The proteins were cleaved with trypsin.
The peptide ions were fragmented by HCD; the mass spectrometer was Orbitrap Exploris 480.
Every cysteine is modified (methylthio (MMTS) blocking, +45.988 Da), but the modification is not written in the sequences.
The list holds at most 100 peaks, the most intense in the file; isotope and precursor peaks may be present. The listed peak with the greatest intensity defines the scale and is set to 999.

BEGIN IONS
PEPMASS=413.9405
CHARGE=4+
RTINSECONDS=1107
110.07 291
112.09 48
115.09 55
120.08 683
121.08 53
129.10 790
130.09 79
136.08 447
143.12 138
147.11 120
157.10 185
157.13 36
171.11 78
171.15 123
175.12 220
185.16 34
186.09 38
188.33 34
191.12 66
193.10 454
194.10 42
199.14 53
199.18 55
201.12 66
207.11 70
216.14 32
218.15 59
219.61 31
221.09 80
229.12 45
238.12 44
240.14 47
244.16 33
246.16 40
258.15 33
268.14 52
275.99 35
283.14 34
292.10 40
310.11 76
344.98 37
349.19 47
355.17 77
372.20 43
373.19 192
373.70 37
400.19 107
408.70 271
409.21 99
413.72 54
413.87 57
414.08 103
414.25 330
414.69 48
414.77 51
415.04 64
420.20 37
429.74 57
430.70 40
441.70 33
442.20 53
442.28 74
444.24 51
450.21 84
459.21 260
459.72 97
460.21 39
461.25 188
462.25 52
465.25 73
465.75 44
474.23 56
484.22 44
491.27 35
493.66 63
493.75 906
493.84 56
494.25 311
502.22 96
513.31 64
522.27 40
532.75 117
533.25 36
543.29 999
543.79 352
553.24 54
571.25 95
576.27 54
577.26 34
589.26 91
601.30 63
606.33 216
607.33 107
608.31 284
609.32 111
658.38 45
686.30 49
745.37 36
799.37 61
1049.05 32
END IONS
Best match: ERSESFGDHFSQAR, probability 99%
Calculated mass: 1651.7339 Da
Precursor error: -0.6 ppm
Intensity explained: 29%
Backbone bonds with an ion: 9 of 13
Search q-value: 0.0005
Measured neutral mass: 1651.733 Da
Identified fragments: 175.12 (y1), 246.16 (y2), 461.25 (y4), 608.31 (y5), 745.37 (y6), 373.19 (y6(2+)), 430.70 (y7(2+)), 459.21 (y8(2+)), 532.75 (y9(2+)), 576.27 (y10(2+)), 502.22 (b4), 589.26 (b5), 450.21 (y8-H2O(2+)), 268.14 (b2-H2O), 355.17 (b3-H2O), 484.22 (b4-H2O), 571.25 (b5-H2O), 474.23 (a4), 310.11 (internal-GDH), 460.21 (internal-RSES), 110.07 (immonium H), 112.09 (immonium R-NH3), 120.08 (immonium F), 121.08 (immonium F+i), 373.70 (y6(2+)+i), 459.72 (y8(2+)+i), 462.25 (y4+i), 533.25 (y9(2+)+i), 609.32 (y5+i)